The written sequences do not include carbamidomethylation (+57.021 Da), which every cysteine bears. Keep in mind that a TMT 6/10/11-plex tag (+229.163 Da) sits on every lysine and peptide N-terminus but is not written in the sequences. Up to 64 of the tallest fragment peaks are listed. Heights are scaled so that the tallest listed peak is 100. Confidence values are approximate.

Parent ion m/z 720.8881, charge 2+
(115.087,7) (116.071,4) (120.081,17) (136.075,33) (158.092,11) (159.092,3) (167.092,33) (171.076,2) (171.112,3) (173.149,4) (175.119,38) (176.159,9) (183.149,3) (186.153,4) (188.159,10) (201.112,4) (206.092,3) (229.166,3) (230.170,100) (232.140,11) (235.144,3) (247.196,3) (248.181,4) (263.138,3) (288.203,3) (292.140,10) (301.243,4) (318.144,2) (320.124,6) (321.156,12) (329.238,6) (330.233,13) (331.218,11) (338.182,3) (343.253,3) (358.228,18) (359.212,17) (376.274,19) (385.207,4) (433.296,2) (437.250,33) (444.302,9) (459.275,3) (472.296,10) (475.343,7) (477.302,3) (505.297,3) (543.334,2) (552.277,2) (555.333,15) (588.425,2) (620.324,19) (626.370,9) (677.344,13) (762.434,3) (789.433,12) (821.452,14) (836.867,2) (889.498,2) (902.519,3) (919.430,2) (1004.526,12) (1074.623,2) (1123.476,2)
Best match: QFDGLVDVYR 99%
PTMs: only the fixed ones; Molecular formula: C63[13C]4H102N15[15N]O19; Monoisotopic mass: 1439.7612 Da; Precursor error: +0.3 ppm; Bond coverage: 8 of 9; Precursor neutral mass: 1439.762 Da
Ions assigned: 120.081: imm F | 136.075: imm Y | 158.092: y1-17 | 175.119: y1 | 230.170: tag ion | 320.124: FDG internal | 321.156: y2-17 | 330.233: a1 | 338.182: y2 | 358.228: b1 | 385.207: DGLV internal | 437.250: y3 | 477.302: a2 | 505.297: b2 | 552.277: y4 | 620.324: b3 | 677.344: b4 | 821.452: y7 | 889.498: b6 | 1004.526: b7

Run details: The digesting enzyme was trypsin. Fragmentation by HCD; spectra measured on Q Exactive.